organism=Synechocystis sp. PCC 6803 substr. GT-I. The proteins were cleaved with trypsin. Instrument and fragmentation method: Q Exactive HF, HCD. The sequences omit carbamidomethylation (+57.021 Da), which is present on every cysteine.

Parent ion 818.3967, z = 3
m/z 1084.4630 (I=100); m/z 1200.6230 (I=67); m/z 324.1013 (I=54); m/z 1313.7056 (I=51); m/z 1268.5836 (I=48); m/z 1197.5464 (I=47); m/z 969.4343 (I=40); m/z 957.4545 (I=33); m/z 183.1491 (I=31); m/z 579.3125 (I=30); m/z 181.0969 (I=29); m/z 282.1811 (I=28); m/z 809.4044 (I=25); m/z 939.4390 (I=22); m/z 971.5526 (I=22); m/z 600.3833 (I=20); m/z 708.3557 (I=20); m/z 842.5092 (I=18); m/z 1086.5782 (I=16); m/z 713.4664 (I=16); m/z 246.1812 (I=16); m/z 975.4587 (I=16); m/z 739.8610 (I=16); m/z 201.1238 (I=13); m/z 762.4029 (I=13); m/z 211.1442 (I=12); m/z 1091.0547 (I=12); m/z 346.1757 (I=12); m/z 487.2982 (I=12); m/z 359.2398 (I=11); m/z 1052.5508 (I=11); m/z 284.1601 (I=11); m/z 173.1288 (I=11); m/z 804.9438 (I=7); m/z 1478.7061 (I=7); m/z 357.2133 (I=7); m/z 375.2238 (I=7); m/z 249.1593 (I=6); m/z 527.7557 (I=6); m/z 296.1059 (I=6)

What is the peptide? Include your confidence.
  LSTVDSVEGSPIAIDCTEGFEVK (secure)

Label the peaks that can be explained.
246.1812 [y_2], 375.2238 [y_3], 579.3125 [y_5], 708.3557 [y_6], 809.4044 [y_7], 969.4343 [y_8], 1084.4630 [y_9], 1197.5464 [y_10], 1268.5836 [y_11], 1478.7061 [y_13], 739.8610 [y_13^2+], 201.1238 [b_2], 975.4587 [b_10], 357.2133 [y_3-H2O], 284.1601 [b_3-H2O], 957.4545 [b_10-H2O], 173.1288 [a_2], 183.1491 [int PI-CO], 211.1442 [int PI], 282.1811 [int PIA]

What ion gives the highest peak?
What appears at m/z 1084.4630 is y_9, namely the last 9 residues (DCTEGFEVK), charge 1+.

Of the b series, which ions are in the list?
b2 and b10.

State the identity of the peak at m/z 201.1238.
At m/z 201.1238 the ion is b_2, which denotes the first 2 residues (LS), charge 1+.